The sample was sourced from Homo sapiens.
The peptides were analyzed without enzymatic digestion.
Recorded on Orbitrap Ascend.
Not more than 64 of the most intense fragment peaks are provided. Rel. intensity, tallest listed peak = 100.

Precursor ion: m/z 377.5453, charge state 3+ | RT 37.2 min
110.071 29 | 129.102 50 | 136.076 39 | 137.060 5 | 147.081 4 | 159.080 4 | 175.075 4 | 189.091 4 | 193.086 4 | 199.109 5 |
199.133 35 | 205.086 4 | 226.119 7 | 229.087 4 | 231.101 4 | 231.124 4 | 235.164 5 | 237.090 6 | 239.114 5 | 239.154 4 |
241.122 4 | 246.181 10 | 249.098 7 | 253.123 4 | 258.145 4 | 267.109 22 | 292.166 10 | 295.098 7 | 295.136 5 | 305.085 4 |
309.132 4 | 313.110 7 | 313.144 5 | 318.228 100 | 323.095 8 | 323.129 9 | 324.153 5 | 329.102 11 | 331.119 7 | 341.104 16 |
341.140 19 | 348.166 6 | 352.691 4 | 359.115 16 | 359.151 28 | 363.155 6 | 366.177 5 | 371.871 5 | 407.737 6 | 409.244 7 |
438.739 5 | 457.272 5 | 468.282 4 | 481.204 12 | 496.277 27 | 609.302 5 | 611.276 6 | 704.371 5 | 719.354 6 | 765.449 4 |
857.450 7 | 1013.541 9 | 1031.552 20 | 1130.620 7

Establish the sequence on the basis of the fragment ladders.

Precursor at m/z 377.5453 and 3+, hence neutral mass 1129.614 Da.

y ladder as read from the C-terminus, with water plus a proton (19.018) as the base:
y2 246.181: +227.163 = a gap that could be K + V
y3 409.244: +163.063 = Y
y(n) 765.449: +356.205 = a gap, not read here
The last y ion falls 365.17 short of MH+, which corresponds to a gap, not read here

The b-ion series, read from the N-terminus, with a start of 1.007 (one proton):
b2 267.109: +266.102 = a gap that could be E + H
b3 366.177: +99.068 = V
b4 481.204: +115.027 = D
b5 609.302: +128.098 = K
b(n) 1013.541: +404.239 = a gap, not read here
From the last b ion up to MH+ less water: 99.07 = V

b 609.302 plus y 409.244 differs from the neutral mass plus two protons by 113.08 = L/I
b 1013.541 plus y 246.181 differs from the neutral mass plus two protons by 128.09 = K

These steps get as far as <gap 266.102>VDKLYKV, leaving the gaps open. Mass does not tell L from I, so L stands for either.

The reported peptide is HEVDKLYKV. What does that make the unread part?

266.102 Da is HE, whose residues add up to 266.102.
Calculated mass 1129.613 Da; observed 1129.614 Da.

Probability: 99%
Ions assigned: 110.071 is H immonium; 136.076 is Y immonium; 239.114 is a2; 246.181 is y2; 249.098 is b2-H2O; 267.109 is b2; 348.166 is b3-H2O; 352.691 is b6-H2O++; 366.177 is b3; 371.871 is precursor-NH3+++; 409.244 is y3; 481.204 is b4; 609.302 is b5; 704.371 is b6-H2O; 765.449 is y6; 1013.541 is b8; 1130.620 is precursor